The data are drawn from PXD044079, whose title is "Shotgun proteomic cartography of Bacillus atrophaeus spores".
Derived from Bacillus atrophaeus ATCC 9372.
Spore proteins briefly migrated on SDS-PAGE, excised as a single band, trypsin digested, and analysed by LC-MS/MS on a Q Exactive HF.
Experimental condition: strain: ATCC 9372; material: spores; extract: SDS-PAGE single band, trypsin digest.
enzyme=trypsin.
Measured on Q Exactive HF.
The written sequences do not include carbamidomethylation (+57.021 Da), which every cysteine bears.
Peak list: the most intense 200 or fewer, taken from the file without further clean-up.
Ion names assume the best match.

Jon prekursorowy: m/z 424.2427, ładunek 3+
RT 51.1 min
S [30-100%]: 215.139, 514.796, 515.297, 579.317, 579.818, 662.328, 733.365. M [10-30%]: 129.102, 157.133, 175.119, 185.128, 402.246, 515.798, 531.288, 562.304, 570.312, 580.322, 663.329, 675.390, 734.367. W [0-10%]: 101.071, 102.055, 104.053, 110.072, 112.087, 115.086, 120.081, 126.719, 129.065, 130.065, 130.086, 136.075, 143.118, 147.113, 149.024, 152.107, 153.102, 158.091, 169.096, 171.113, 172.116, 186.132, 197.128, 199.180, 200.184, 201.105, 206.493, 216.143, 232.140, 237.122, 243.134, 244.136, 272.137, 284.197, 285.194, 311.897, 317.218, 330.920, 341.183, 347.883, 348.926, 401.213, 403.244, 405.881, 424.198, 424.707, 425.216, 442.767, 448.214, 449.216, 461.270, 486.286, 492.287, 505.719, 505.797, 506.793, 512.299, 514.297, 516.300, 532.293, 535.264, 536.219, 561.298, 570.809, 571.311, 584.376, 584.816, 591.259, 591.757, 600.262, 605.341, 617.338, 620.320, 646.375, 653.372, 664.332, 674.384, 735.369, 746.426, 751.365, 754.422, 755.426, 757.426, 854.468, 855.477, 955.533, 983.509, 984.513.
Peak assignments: 102.06 imm. E | 112.09 imm. R-NH3 | 158.09 y1-NH3 | 175.12 y1 | 215.14 a2 | 216.14 a2 13C | 243.13 b2 | 244.14 b2 13C | 401.21 y3 | 442.77 y7++ | 486.29 y8++ | 505.80 y9-H2O++ | 514.30 y4 | 514.80 y9++ | 515.30 y9++ 13C | 515.80 y9++ 13C2 | 516.30 y9++ 13C3 | 570.31 y10-H2O++ | 570.81 y10-H2O++ 13C | 571.31 y10-H2O++ 13C2 | 579.32 y10++ | 579.82 y10++ 13C | 580.32 y10++ 13C2 | 653.37 y5-NH3 | 754.42 y6-NH3 | 755.43 y6-NH3 13C | 757.43 b7
ID: LEGSLTRLPER (99%)
Elemental formula: C54H95N17O18
Cleavages seen: 7 of 10
Source protein: Small ribosomal subunit protein uS4 (rpsD, A0ABM5LZZ5)
Residues: 172-182
Neutral mass: 1269.706 Da
Order not shown by the fragments: L5-R7, P9-E10
Another precursor seems to contribute: IAMELNR, 2+, precursor 423.73. Ions: 185.13 b2 | 402.25 y3 | 531.29 y4 | 662.33 y5 | 733.37 y6